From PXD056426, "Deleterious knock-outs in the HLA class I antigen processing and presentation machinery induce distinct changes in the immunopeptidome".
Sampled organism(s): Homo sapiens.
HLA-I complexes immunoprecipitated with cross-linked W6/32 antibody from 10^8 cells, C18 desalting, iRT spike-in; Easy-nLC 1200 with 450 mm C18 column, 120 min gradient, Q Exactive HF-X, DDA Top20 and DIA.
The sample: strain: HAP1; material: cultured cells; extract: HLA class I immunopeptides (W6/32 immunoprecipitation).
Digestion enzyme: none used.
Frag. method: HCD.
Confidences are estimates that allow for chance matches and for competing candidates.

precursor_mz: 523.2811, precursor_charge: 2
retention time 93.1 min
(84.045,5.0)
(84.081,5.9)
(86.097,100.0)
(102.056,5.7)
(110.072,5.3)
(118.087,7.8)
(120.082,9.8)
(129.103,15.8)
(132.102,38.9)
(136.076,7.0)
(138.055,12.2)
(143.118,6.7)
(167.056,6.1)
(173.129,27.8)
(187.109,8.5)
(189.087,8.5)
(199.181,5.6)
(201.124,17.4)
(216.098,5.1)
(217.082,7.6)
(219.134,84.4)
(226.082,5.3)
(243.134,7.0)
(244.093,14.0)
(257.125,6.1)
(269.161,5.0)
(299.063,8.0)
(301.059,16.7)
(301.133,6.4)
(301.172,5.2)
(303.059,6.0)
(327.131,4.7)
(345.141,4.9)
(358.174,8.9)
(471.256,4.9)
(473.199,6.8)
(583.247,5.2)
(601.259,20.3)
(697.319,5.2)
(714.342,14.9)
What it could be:
1) NETQQIISL - 0.99
Formula: C44H76N12O17 | Calculated monoisotopic mass: 1044.5451 Da | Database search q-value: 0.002 | Source protein: RUN and FYVE domain-containing protein 2 (RUFY2, Q8WXA3) | Position in protein: 475-483 | Taxon: Homo sapiens | Precursor neutral mass: 1044.548 Da
Explained peaks:
132.102 → y1
219.134 → y2
244.093 → b2
345.141 → b3
473.199 → b4
601.259 → b5
714.342 → b6
201.124 → y2-H2O
226.082 → b2-H2O
327.131 → b3-H2O
583.247 → b5-H2O
697.319 → b6-NH3
216.098 → a2
257.125 → internal-QQ
358.174 → internal-TQQ
471.256 → internal-TQQI
84.045 → immonium E-H2O
86.097 → immonium L/I
102.056 → immonium E